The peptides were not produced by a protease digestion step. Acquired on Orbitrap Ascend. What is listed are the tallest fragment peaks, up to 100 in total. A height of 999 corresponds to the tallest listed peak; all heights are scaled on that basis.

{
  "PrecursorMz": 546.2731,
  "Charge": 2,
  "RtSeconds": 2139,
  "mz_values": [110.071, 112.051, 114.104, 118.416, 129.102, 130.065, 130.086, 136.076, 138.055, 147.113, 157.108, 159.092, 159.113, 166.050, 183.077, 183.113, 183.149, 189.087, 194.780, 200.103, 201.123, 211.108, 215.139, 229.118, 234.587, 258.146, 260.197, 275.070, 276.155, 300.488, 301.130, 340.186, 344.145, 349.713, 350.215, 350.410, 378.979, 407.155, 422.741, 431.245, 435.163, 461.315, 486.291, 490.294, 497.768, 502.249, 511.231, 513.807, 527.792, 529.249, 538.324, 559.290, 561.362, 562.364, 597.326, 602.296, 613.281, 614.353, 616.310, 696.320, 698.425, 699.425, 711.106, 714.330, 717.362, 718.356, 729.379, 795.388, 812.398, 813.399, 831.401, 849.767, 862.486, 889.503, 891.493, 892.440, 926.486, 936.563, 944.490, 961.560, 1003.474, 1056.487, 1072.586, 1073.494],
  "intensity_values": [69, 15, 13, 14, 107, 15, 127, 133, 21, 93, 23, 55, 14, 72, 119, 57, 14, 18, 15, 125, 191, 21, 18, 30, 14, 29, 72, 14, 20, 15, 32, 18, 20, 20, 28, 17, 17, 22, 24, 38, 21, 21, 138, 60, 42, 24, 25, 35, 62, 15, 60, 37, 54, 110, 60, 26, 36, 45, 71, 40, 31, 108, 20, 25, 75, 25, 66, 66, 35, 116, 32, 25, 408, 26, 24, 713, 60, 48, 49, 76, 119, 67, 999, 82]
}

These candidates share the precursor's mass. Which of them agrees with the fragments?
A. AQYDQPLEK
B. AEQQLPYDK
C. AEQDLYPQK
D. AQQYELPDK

Answer: A
Number of matched b and y ions: 7 for A, 1 for B, 1 for C and 3 for D.

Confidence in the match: 99%
Fragment assignments:
  147.113 y1+
  276.155 y2+
  486.291 y4+
  614.353 y5+
  729.379 y6+
  892.440 y7+
  200.103 b2+
  129.102 y1-H2O+
  130.086 y1-NH3+
  258.146 y2-H2O+
  597.326 y5-NH3+
  1003.474 y8-NH3+
  183.077 b2-NH3+
  340.186 internal PLE
  407.155 internal QYD
  136.076 immonium Y